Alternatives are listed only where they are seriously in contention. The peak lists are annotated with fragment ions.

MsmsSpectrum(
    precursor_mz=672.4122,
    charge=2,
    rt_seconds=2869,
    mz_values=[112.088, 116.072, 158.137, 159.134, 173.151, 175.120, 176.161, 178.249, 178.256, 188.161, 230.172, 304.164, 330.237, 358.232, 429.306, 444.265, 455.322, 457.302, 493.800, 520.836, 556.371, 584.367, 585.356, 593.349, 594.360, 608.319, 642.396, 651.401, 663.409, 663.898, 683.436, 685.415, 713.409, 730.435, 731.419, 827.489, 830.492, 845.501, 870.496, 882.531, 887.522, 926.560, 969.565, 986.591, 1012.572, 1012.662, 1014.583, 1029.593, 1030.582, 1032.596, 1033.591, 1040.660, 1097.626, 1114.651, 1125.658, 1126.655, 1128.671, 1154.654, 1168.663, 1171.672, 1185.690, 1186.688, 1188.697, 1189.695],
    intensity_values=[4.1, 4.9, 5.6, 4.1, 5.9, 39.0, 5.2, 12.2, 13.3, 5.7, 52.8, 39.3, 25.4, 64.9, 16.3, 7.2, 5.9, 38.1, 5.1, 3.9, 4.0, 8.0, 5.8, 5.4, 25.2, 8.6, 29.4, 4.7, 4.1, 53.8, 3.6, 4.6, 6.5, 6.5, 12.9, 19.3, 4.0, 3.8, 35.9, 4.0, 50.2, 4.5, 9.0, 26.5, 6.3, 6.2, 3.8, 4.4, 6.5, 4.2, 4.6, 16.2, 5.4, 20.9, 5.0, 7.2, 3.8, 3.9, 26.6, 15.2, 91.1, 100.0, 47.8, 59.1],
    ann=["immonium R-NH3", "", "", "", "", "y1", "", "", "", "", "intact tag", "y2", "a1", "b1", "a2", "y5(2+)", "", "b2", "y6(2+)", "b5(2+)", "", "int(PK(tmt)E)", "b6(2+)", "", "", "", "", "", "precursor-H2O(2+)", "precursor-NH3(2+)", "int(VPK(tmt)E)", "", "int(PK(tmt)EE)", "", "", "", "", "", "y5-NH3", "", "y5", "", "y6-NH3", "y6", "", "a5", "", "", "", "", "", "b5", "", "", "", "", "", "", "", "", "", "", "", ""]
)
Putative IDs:
1. (tmt)-QVPK(tmt)EER - fair, 75%
Observed mass: 1342.810 Da

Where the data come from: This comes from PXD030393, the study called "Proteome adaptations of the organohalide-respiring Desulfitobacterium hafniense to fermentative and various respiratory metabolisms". The specimen is from Desulfitobacterium hafniense DCB-2. The digesting enzyme was trypsin. Data were collected with HCD fragmentation on Orbitrap Fusion Lumos.